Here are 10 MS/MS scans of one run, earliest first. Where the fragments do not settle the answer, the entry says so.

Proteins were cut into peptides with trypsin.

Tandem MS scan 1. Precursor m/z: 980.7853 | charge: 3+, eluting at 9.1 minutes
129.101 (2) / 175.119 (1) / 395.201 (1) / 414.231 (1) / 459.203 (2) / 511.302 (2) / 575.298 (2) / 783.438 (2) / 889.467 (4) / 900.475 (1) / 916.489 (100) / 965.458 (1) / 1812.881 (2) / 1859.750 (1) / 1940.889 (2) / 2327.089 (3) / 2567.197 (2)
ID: none found

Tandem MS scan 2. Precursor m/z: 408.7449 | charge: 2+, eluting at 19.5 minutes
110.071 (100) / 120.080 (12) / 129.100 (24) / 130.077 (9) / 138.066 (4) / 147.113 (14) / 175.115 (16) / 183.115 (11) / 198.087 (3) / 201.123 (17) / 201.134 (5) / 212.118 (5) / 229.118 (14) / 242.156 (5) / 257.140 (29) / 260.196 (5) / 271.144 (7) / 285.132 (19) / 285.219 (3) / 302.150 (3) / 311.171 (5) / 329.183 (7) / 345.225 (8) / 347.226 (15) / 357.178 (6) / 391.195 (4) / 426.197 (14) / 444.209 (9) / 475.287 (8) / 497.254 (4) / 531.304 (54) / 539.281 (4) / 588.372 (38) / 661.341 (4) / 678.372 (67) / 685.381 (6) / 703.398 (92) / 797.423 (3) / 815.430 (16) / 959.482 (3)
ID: IDLQSIK [0.98]
Mods: none
Chemical formula: C36H65N9O12
Precursor error: -0.0 ppm
Intensity explained: 39%
Backbone bonds with an ion: 6 of 6
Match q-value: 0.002
Stretches of unproven order: none
Peak assignments: y1-H2O 129.100; y1 147.113; a2 201.123; b2 229.118; y2 260.196; int. LQS-H2O 311.171; int. LQS 329.183; y3 347.226; int. DLQ 357.178; int. DLQS 444.209; y4 475.287; b5-H2O 539.281; y5 588.372; y6-H2O 685.381; y6 703.398

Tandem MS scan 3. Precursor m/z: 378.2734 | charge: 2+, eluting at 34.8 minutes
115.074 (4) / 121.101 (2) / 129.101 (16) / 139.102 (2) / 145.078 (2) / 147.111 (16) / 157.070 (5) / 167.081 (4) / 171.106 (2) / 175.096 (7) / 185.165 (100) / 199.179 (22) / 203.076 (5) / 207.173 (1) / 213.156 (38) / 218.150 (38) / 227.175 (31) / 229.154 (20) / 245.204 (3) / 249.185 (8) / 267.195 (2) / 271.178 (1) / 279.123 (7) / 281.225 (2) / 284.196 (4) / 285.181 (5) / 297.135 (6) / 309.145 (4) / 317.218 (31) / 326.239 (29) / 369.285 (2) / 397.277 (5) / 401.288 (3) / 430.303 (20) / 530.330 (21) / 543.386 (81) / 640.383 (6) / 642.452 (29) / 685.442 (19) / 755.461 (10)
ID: LVLLVAK [0.95]
Mods: none
Chemical formula: C37H70N8O8
Precursor error: +0.8 ppm
Intensity explained: 74%
Backbone bonds with an ion: 6 of 6
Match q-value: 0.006
Stretches of unproven order: none
Peak assignments: y1-H2O 129.101; y1 147.111; a2 185.165; int. LL-CO 199.179; b2 213.156; y2 218.150; int. LL 227.175; int. LVA 284.196; y3 317.218; b3 326.239; y4 430.303; y5 543.386; y6 642.452

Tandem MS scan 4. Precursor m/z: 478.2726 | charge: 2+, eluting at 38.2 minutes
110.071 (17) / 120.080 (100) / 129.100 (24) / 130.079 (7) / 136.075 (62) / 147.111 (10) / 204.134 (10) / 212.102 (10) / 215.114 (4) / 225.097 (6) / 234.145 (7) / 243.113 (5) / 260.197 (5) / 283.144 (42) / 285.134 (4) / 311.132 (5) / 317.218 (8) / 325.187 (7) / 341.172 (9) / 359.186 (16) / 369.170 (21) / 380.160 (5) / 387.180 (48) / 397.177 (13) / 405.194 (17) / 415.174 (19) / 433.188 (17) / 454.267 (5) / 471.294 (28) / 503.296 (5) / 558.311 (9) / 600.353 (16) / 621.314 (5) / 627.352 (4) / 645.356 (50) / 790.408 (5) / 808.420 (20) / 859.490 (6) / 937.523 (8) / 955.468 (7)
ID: QNLPWLGK [0.90]
Mods: none
Chemical formula: C45H70N12O11
Precursor error: +2.0 ppm
Intensity explained: 14%
Backbone bonds with an ion: 6 of 7
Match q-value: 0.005
Stretches of unproven order: Q1-N2
Peak assignments: y1-H2O 129.100; y1 147.111; y2 204.134; a2 215.114; b2-H2O 225.097; b2 243.113; y3 317.218; y4 503.296; y5 600.353; b5-H2O 621.314

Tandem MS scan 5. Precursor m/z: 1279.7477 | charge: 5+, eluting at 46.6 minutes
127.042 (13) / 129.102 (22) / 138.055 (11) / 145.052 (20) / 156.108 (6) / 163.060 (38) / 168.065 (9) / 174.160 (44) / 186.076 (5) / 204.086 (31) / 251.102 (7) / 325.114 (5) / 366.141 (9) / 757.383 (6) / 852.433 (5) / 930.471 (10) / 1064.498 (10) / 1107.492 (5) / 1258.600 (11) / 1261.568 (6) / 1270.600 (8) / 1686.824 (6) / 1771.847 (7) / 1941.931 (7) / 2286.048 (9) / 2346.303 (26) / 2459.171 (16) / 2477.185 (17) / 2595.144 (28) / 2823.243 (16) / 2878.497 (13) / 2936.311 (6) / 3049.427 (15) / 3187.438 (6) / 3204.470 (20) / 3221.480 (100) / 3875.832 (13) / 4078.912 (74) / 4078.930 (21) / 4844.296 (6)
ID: unknown

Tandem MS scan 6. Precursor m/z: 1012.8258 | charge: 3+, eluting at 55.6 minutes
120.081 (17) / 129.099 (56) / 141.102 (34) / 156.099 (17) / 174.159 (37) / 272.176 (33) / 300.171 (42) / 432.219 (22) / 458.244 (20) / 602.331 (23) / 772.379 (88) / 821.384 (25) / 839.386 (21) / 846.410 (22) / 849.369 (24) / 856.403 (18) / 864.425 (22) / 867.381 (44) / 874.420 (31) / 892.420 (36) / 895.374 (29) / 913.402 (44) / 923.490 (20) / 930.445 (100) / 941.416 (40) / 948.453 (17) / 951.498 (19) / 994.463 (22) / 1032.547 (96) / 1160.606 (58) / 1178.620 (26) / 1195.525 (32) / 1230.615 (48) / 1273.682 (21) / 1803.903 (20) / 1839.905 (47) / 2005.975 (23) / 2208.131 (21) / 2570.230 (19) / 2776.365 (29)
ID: unknown

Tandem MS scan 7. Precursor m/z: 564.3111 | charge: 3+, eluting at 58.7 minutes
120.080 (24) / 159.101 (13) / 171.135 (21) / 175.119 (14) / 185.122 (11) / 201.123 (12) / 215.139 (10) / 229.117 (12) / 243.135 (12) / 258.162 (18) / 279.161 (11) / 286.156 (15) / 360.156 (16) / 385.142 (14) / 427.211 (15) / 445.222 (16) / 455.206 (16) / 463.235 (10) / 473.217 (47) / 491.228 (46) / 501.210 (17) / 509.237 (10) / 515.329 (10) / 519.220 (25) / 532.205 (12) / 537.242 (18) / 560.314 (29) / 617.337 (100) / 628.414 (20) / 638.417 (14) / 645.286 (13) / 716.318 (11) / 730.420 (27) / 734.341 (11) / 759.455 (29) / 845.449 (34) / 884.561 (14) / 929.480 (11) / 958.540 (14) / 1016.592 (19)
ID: no reliable match

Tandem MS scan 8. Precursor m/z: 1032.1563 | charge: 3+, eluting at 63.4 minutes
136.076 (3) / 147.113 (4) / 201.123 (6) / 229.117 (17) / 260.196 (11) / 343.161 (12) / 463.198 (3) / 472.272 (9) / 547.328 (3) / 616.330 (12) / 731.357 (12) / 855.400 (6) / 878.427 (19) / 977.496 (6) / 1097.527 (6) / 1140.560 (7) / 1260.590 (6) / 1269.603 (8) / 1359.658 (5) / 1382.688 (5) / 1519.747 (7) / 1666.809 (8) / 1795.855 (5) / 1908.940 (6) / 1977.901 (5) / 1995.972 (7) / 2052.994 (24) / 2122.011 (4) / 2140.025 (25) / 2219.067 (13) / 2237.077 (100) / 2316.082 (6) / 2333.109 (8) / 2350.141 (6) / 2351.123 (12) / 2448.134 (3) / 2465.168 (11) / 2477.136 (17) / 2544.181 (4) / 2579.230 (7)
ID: no peptide assigned

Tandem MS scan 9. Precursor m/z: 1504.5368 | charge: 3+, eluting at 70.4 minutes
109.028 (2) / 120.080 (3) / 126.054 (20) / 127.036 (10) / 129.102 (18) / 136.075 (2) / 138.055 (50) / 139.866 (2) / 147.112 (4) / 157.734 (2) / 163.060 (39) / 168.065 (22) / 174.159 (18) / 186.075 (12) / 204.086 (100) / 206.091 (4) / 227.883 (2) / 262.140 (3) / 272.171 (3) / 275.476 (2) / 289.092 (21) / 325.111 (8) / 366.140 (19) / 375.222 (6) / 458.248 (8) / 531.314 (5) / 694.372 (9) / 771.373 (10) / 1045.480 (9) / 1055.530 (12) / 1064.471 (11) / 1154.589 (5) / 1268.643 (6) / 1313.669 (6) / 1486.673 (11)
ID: unidentified

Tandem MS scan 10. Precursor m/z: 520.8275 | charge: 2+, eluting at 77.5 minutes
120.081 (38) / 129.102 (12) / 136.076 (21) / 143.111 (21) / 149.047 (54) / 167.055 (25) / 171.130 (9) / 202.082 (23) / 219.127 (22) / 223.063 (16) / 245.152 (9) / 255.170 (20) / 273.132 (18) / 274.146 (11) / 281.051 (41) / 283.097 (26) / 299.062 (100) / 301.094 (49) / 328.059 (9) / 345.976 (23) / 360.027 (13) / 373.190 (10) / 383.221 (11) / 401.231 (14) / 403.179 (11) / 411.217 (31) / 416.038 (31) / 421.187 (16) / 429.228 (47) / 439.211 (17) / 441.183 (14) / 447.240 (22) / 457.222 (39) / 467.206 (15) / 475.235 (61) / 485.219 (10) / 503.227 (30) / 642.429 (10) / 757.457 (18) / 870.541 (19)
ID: GILDLLLQR [0.70]
Peak assignments: y5 642.429; y6 757.457; y7 870.541